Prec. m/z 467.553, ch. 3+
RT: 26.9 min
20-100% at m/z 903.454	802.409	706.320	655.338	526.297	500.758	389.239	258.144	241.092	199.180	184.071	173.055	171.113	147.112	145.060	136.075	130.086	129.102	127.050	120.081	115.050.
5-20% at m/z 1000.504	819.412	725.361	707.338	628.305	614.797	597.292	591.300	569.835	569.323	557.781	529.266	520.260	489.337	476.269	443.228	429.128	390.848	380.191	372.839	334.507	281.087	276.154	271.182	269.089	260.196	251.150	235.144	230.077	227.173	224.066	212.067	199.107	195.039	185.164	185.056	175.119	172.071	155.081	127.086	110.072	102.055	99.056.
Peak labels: 102.055 [imm. E]; 110.072 [imm. H]; 115.050 [internal-GG]; 120.081 [imm. F]; 127.086 [internal-GP-CO]; 129.102 [y1-H2O+]; 130.086 [y1-NH3+]; 145.060 [a2+]; 147.112 [y1+]; 155.081 [internal-GP]; 171.113 [internal-PT-CO]; 172.071 [internal-GGG]; 173.055 [b2+]; 199.107 [internal-PT]; 212.067 [b3-H2O+]; 230.077 [b3+]; 251.150 [internal-HL]; 258.144 [y2-H2O+]; 269.089 [b4-H2O+]; 276.154 [y2+]; 380.191 [internal-EHL]; 389.239 [y3+]; 443.228 [y7-H2O++]; 500.758 [y8++]; 520.260 [y9-H2O++]; 526.297 [y4+]; 529.266 [y9++]; 557.781 [y10++]; 614.797 [y12++]; 655.338 [y5+]; 725.361 [internal-PTFEHL]; 802.409 [y6+]; 903.454 [y7+]; 1000.504 [y8+]
Proposed peptide: GDGGGGPTFEHLEK (99%)
Elemental formula: C60H89N17O22; Intensity explained: 62%; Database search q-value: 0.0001; Species: Aspergillus brasiliensis; Residues the ladder does not order: G1-D2

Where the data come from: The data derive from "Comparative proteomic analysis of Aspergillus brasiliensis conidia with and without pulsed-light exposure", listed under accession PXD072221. This one is from Aspergillus brasiliensis CBS 101740. Recorded for this sample: strain: CBS 101740; material: conidia; treatment: untreated control; dose: 0 J/cm2. Proteins were proteolysed with trypsin. Spectra were acquired on Q Exactive HF.